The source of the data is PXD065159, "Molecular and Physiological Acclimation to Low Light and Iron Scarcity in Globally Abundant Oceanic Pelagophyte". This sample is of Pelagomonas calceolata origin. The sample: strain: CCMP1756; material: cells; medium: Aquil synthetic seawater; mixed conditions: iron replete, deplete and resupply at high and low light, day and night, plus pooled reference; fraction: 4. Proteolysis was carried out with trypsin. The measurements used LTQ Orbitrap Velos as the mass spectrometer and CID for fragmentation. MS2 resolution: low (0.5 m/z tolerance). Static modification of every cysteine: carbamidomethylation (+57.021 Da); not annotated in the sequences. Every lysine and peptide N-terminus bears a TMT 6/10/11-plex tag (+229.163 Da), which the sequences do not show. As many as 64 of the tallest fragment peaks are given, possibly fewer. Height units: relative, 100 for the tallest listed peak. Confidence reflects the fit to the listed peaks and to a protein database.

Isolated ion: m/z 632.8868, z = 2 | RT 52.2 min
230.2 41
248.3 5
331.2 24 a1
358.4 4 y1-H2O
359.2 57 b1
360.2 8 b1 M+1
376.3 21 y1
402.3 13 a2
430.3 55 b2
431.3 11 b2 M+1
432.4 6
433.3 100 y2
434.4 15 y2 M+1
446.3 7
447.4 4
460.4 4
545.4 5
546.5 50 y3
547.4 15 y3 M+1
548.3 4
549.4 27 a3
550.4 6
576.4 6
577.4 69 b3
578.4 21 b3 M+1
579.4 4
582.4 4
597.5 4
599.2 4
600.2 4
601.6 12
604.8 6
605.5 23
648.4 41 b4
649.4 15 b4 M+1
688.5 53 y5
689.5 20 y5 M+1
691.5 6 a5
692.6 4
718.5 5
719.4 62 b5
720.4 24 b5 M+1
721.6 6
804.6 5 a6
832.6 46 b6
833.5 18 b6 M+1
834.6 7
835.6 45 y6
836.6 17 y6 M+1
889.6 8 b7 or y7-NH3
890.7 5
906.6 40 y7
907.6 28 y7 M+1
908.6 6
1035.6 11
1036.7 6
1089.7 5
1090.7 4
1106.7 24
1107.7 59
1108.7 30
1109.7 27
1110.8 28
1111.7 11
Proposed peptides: {"EAFAAIGK": "99%"}
Calculated mass: 1263.7593 Da
Error: -0.2 ppm
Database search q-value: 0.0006
Protein: Thioredoxin domain-containing protein (PECAL_2P12430, A0A8J2SAF4)
Position in protein: 149-156
Organism: Pelagomonas calceolata